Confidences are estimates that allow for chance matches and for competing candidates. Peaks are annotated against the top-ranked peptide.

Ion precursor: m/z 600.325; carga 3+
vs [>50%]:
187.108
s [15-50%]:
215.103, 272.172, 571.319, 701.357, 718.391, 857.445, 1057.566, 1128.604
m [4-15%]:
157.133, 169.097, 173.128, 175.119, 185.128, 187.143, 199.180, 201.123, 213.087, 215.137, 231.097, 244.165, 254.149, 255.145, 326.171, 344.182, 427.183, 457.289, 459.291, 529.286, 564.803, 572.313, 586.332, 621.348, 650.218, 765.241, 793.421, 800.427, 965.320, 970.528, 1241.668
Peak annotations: 244.165 (y2 +PK); 457.289 (y4 +GR); 586.332 (y5 +E); 701.357 (y6 +D); 800.427 (y7 +V); 857.445 (y8 +G); 970.528 (y9 +L); 1057.566 (y10 +S); 529.286 (y10++); 1128.604 (y11 +A); 564.803 (y11++); 621.348 (y12++ +L); 215.103 (b2 +DV); 427.183 (b4-H2O); 187.108 (a2); 157.133 (internal LA-CO); 173.128 (internal SL-CO); 185.128 (internal LA); 187.143 (internal TI-CO); 201.123 (internal SL); 213.087 (internal ET-H2O); 215.137 (internal TI); 231.097 (internal ET); 326.171 (internal ETI-H2O); 344.182 (internal ETI)
Possible identities:
1. DVETILASLGVDEGRPK (prob. 99%)
Matched intensity: 69%; Bond coverage: 11 of 16; Protein's organism: Ruegeria pomeroyi; Precursor neutral mass: 1797.953 Da; Order taken from the database: D1-V2, E3-I5, G14-R15, P16-K17

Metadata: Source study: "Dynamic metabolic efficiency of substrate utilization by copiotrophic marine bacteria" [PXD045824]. Species listed for the study: Alteromonas macleodii and Ruegeria pomeroyi DSS-3. Experimental condition: strain: DSS-3; material: cells; medium: acetate. Digestion enzyme: trypsin. Data were collected on Orbitrap Fusion.